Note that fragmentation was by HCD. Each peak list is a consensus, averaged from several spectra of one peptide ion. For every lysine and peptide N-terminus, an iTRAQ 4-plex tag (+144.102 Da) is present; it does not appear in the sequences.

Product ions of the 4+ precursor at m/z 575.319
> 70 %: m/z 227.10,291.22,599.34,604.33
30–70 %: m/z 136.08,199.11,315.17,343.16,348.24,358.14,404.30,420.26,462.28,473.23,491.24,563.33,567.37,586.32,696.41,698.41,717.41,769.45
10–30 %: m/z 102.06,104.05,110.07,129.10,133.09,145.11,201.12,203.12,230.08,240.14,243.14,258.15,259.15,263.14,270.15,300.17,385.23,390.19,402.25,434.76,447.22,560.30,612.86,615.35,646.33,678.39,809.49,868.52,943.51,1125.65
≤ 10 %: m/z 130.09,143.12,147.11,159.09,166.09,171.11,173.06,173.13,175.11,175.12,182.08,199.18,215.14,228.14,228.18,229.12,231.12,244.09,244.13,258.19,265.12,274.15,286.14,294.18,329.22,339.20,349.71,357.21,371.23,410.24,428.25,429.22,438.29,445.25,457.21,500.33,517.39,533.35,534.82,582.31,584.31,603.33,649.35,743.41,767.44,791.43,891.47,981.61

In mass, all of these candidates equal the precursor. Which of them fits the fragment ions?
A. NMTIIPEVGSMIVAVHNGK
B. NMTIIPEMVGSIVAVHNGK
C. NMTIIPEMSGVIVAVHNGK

Choice B, NMTIIPEMVGSIVAVHNGK. Match counts for b and y ions: 21 for A, 24 for B and 22 for C.

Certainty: very high
Fragment matches:
- 102.06: Imm-E
- 104.05: Imm-M
- 110.07: Imm-H
- 143.12: VA-CO internal
- 145.11: tag ion
- 171.11: VA internal
- 173.13: SI-CO internal
- 199.11: PE-CO internal
- 201.12: SI internal
- 203.12: MV-CO internal
- 215.14: TI internal
- 227.10: PE internal
- 231.12: MV internal
- 240.14: GSI-H2O internal
- 244.13: VGS internal
- 258.15: GSI internal
- 259.15: b1
- 291.22: y1
- 300.17: y4++
- 348.24: y2
- 349.71: y5++
- 357.21: VGSI internal
- 358.14: PEM internal
- 371.23: SIVA internal
- 385.23: y6++
- 390.19: b2
- 434.76: y7++
- 445.25: y3-NH3
- 457.21: PEMV internal
- 462.28: y3
- 473.23: b3-H2O
- 491.24: b3
- 534.82: y9++
- 563.33: y10++
- 582.31: y4-NH3
- 586.32: b4-H2O
- 599.34: y4
- 604.33: b4
- 612.86: y11++
- 678.39: y12++
- 698.41: y5
- 717.41: b5
- 769.45: y6
- 791.43: y14++
- 868.52: y7
- 943.51: b7
- 981.61: y8
- 1125.65: y10